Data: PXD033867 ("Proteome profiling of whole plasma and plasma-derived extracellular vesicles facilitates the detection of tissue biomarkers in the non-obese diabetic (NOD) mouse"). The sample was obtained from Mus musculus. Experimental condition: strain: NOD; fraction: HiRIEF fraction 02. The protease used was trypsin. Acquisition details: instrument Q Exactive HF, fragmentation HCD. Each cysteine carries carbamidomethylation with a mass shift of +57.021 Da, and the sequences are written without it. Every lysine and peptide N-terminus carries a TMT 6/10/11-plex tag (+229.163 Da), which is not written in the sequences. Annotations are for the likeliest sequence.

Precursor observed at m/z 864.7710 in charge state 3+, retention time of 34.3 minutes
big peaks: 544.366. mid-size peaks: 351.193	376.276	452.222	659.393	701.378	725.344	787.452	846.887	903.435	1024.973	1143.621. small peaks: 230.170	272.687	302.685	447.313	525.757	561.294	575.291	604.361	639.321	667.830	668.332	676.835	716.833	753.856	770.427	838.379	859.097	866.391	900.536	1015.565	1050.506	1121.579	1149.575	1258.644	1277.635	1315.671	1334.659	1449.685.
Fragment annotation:
ion	m/z
y1 +K	376.276
y2 +A	447.313
y3 +P	544.366
y3(2+)	272.687
y4 +D	659.393
y5 +Q	787.452
y6 +L	900.536
y7 +D	1015.565
y9 +GA	1143.621
y10 +N[Deamidated]	1258.644
y11 +G	1315.671
b4	701.378
b4(2+)	351.193
b6 +SD	903.435
b6(2+)	452.222
b7 +F	1050.506
b7(2+)	525.757
b8 +V	1149.575
b8(2+)	575.291
b9 +Q	1277.635
b9(2+)	639.321
b10 +G	1334.659
b10(2+)	667.830
b11 +N[Deamidated]	1449.685
b11(2+)	725.344
b12(2+) +G	753.856
b14(2+) +AD	846.887
b17(2+) +LQD	1024.973
y5-NH3	770.427
b11-NH3(2+)	716.833
b14-NH3(2+)	838.379
a8	1121.579
p-NH3(3+)	859.097
tag ion	230.170
b10(2+) iso1	668.332
Proposed peptide: AREN[Deamidated]SDFVQGN[Deamidated]GADLQDPAK
Match confidence: 0.98
Other possibilities: none close
PTMs: deamidation on N4 and deamidation on N11
Chemical formula: C104[13C]8H176N28[15N]2O40
Calculated monoisotopic mass: 2591.2869 Da
Matched intensity: 95%
Bonds covered: 15 of 19
Precursor neutral mass: 2591.291 Da
Order taken from the database: A1-N4, S5-D6